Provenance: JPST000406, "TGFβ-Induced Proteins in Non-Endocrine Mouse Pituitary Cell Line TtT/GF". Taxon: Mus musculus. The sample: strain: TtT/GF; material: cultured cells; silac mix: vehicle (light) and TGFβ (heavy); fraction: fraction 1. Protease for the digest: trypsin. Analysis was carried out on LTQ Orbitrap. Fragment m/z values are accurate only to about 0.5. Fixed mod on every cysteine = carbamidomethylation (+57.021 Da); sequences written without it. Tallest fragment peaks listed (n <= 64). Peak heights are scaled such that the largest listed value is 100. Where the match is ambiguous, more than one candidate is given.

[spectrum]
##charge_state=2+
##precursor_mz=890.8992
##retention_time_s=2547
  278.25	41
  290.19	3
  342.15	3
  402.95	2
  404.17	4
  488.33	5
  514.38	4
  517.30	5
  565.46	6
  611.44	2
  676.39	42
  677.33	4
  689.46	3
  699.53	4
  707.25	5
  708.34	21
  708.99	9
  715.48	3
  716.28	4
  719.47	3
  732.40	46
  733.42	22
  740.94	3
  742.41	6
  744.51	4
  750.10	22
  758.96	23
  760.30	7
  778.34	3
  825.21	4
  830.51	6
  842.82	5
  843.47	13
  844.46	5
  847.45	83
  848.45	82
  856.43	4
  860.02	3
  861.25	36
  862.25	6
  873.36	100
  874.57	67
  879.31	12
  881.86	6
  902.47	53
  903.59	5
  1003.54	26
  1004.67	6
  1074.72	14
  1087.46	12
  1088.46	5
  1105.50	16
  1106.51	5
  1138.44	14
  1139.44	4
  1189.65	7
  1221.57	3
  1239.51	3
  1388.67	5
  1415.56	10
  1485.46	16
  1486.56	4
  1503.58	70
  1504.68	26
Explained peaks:
278.25,y2
676.39,y6
677.33,y6+i
689.46,b6-H2O
707.25,b6
708.34,y13²⁺
750.10,y14-H2O²⁺
758.96,y14²⁺
760.30,b7-H2O
778.34,b7
879.31,b8
902.47,y8
903.59,y8+i
1003.54,y9
1004.67,y9+i
1074.72,y10
1087.46,b10-H2O
1088.46,b10-H2O+i
1105.50,b10
1106.51,b10+i
1189.65,y11
1388.67,b13
1415.56,y13
1503.58,b14
1504.68,b14+i
Suggested sequence: YTTPEDATPEPGEDPR[Label:13C(6)]
Reliability: firm
Modifications: a heavy SILAC label on R16 | Calculated monoisotopic mass: 1779.7895 Da | Error: -3.2 ppm | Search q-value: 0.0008 | From protein: Guanine nucleotide-binding protein G(s) subunit alpha isoforms XLas (Gnas, Q6R0H7) | Residues: 1057-1072 | Measured neutral mass: 1779.784 Da | Order not shown by the fragments: Y1-T2, P4-E5, P9-E10, P11-E13, P15-R16